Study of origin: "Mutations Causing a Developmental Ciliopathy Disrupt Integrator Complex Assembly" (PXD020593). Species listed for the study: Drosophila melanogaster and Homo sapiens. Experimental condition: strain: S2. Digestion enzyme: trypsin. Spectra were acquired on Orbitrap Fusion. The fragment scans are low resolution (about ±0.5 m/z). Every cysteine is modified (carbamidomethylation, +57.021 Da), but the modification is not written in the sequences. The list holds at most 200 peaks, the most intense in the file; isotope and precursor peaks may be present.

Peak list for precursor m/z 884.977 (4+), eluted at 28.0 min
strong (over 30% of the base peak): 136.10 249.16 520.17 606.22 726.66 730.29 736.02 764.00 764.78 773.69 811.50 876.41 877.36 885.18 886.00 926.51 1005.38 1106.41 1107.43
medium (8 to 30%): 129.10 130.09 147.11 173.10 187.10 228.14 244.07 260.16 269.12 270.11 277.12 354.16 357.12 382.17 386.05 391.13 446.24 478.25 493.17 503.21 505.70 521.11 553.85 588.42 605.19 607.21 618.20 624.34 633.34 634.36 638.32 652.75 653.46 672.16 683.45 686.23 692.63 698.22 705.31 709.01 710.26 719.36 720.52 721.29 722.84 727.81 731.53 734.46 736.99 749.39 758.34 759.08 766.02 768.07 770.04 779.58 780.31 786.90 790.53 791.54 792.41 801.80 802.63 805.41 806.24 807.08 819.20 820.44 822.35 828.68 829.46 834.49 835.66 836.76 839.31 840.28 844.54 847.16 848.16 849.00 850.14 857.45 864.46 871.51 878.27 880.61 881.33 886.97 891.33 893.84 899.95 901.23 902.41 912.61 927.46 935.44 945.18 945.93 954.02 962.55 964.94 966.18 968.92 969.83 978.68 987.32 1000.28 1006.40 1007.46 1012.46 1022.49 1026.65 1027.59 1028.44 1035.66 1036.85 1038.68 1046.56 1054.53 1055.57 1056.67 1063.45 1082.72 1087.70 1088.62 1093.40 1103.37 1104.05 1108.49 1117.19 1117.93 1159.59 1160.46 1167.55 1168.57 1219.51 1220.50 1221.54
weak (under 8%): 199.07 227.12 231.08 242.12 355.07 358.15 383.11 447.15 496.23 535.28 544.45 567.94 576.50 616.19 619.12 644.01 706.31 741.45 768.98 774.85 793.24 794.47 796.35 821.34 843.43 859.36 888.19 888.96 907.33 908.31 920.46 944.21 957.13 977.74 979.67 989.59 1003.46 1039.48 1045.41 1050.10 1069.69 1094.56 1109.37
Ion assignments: 147.11 y1, 260.16 y2, 446.24 y4, 606.22 y5, 705.31 y6, 876.41 y8, 1005.38 y9, 1106.41 y10, 1219.51 y11, 857.45 y16 2+, 1035.66 y19 2+, 1117.19 y20 2+, 277.12 b2, 391.13 b3, 520.17 b4, 633.34 b5, 1054.53 b9, 1167.55 b10, 989.59 b17 2+, 1046.56 b18 2+, 736.02 b19 3+, 1159.59 b20 2+, 773.69 b20 3+, 129.10 y1-H2O, 242.12 y2-H2O, 249.16 a2, 912.61 b15 2+ or y17-H2O 2+, 880.61 prec-H2O 4+, 136.10 immonium Y, 521.11 b4 isotope, 607.21 y5 isotope, 706.31 y6 isotope, 877.36 y8 isotope, 1006.40 y9 isotope, 1107.43 y10 isotope, 1168.57 b10 isotope, 1220.50 y11 isotope
Peptide: YLNEIKPPVIHYDLKPGNILLTEGNVCGEIK (99%)
Modifications: only the fixed ones
Share of listed intensity explained: 30%
Cleavages seen: 21 of 30
Measured neutral mass: 3535.879 Da
Order not shown by the fragments: Y1-L2, K6-V9, D13-K15, P16-G17, G24-N25, G28-E29